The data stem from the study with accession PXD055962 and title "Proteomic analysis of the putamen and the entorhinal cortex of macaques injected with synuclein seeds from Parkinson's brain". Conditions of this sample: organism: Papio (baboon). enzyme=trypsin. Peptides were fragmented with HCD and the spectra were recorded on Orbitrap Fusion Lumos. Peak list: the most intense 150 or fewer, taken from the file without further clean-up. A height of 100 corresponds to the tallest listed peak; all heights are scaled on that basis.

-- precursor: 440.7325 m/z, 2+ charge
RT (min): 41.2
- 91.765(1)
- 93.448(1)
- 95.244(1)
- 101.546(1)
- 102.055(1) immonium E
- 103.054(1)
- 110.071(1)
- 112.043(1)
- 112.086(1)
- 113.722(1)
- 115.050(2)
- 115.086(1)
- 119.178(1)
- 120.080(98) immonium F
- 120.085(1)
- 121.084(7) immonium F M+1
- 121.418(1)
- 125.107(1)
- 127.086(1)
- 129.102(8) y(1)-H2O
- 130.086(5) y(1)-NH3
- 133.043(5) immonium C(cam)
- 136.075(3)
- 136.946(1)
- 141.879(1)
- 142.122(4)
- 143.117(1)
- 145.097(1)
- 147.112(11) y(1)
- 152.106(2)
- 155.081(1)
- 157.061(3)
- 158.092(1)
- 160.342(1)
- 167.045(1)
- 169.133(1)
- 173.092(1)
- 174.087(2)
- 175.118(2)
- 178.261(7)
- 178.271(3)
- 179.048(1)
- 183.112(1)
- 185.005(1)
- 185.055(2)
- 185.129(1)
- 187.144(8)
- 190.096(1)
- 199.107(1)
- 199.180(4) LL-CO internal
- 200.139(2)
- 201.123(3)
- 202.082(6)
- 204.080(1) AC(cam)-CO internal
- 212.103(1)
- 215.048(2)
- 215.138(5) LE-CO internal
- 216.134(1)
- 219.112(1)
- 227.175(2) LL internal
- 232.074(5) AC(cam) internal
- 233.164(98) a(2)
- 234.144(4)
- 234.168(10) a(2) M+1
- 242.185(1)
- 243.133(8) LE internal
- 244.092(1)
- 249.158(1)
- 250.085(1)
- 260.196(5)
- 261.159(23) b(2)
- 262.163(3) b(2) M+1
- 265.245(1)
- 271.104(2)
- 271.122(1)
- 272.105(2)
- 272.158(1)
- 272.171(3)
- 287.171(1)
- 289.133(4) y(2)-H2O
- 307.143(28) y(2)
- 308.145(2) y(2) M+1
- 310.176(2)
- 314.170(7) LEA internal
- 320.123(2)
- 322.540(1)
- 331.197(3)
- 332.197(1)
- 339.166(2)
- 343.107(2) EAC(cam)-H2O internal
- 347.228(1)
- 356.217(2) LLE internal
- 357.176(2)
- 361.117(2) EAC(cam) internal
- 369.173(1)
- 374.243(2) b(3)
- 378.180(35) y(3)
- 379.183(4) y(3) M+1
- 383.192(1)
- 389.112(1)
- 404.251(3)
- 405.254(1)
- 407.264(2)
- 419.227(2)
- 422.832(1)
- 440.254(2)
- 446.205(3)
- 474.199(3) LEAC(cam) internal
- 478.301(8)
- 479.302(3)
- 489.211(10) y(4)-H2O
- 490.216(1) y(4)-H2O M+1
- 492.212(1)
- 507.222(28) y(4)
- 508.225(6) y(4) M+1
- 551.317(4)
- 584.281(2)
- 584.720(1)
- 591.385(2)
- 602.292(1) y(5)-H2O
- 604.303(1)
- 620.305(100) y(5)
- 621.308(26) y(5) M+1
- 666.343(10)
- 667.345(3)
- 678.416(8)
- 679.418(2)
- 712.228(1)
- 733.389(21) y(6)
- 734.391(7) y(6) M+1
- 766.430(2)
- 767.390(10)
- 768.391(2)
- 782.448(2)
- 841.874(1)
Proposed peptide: FLLEAC(cam)K
Reliability: very high
PTMs: carbamidomethylation on C6; Error: -2.2 ppm; Matched intensity: 75%; Observed mass: 879.450 Da; Order not shown by the fragments: none
Likely also present: SNSLAFIK/2 at m/z 440.25, with b(2) 202.082, y(2) 260.196, y(3) 407.264, y(4) 478.301, y(5) 591.385, y(6) 678.416